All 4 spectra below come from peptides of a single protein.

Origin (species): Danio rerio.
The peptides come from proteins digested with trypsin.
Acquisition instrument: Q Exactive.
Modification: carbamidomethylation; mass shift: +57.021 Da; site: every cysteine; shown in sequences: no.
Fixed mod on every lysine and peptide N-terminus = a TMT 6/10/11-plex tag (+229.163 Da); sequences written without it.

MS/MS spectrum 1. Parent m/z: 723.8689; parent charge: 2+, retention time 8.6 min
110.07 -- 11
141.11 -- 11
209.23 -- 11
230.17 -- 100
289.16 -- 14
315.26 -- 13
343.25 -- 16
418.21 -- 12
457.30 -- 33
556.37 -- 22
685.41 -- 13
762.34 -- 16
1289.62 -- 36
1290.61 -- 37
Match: INVENTEENR, 0.99
Peak annotations:
- 289.16: y2
- 418.21: y3
- 762.34: y6
- 343.25: b1
- 457.30: b2
- 556.37: b3
- 685.41: b4
- 315.26: a1
- 230.17: whole tag

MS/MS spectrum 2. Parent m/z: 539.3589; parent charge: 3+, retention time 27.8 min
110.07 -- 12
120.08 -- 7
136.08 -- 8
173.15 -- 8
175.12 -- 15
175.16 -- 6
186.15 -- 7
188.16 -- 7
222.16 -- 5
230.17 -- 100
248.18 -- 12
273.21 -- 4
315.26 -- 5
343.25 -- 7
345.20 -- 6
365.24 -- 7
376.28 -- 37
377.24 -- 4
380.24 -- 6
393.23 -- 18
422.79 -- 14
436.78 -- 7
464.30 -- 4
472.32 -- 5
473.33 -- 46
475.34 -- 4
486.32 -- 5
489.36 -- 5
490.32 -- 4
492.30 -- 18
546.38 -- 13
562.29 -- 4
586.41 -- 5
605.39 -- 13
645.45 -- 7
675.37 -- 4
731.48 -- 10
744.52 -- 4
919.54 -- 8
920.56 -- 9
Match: DKGIVVGIK, 0.99
Peak annotations:
- 376.28: y1
- 489.36: y2
- 546.38: y3
- 645.45: y4
- 744.52: y5
- 345.20: b1
- 380.24: b3 2+
- 436.78: b4 2+
- 486.32: b5 2+
- 731.48: a3
- 230.17: whole tag

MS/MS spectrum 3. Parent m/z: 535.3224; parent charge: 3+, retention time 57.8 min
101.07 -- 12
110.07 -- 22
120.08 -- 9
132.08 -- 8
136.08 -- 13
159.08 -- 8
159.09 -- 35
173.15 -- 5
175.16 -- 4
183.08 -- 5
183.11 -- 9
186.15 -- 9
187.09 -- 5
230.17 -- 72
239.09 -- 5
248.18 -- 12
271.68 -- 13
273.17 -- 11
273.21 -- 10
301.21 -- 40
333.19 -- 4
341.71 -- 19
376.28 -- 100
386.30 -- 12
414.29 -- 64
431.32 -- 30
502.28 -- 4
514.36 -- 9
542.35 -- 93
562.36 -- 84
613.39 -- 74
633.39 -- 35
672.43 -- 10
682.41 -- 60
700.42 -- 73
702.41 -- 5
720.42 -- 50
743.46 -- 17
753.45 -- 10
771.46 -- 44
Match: ALQASALSAWK, 0.99
Peak annotations:
- 376.28: y1
- 562.36: y2
- 633.39: y3
- 720.42: y4
- 301.21: b1
- 414.29: b2
- 542.35: b3
- 613.39: b4
- 700.42: b5
- 771.46: b6
- 273.17: y2-NH3 2+
- 702.41: y4-H2O
- 682.41: b5-H2O
- 753.45: b6-H2O
- 273.21: a1
- 386.30: a2
- 514.36: a3
- 672.43: a5
- 743.46: a6
- 159.08: internal-AS
- 101.07: immonium Q
- 159.09: immonium W
- 230.17: whole tag

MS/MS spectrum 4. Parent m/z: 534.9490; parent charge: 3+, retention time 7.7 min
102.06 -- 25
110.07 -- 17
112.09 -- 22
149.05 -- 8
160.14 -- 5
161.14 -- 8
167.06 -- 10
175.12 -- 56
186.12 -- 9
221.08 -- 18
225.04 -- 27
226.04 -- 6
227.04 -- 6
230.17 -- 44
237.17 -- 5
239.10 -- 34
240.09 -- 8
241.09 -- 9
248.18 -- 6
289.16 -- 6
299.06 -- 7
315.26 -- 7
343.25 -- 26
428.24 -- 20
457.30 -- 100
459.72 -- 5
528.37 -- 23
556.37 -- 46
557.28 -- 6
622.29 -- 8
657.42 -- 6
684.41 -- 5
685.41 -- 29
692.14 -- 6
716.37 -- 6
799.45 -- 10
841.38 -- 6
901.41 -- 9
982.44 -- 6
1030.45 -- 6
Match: INVENTEENRR, 0.99
Peak annotations:
- 175.12: y1
- 459.72: y7 2+
- 343.25: b1
- 457.30: b2
- 556.37: b3
- 685.41: b4
- 799.45: b5
- 428.24: y3-NH3
- 557.28: y4-NH3
- 901.41: y7-NH3
- 1030.45: y8-NH3
- 622.29: y10-NH3 2+
- 315.26: a1
- 528.37: a3
- 657.42: a4
- 102.06: immonium E
- 112.09: immonium R-NH3
- 230.17: whole tag

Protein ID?
Fructose-bisphosphate aldolase B (aldob, Q8JH71).

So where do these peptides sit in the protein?
INVENTEENR (47-56), INVENTEENRR (47-57), DKGIVVGIK (100-108), ALQASALSAWK (305-315).

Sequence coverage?
The covered part amounts to 31 of 364 residues (9%).